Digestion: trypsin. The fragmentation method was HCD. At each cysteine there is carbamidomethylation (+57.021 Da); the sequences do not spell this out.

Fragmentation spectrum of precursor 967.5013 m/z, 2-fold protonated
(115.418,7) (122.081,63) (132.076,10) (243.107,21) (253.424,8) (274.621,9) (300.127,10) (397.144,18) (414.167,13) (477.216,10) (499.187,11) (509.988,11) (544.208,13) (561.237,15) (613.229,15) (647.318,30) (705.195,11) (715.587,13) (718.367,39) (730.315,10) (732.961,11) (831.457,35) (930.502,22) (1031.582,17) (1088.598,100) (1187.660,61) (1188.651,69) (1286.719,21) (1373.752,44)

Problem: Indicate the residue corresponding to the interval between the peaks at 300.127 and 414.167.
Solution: Delta = 114.040; match: asparagine (N) (residue mass 114.043).

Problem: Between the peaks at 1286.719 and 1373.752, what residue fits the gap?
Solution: The two peaks differ by 87.033; this matches serine (S), residue mass 87.032.

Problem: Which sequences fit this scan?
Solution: NQGNFSVVGTVLAATQAEK (prob. 99%)

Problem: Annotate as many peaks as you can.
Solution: y6 at 647.318, y7 at 718.367, y8 at 831.457, y9 at 930.502, y10 at 1031.582, y11 at 1088.598, y12 at 1187.660, y13 at 1286.719, y14 at 1373.752, b2 at 243.107, b3 at 300.127, b4 at 414.167, b5 at 561.237, b4-NH3 at 397.144, b5-NH3 at 544.208, b7-NH3 at 730.315

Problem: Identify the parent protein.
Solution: Zinc finger C2HC domain-containing protein 1C (ZC2HC1C, Q53FD0), residues 182 to 200.

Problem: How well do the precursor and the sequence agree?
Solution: From the calculated m/z, 967.5025, an error of -1.3 ppm follows.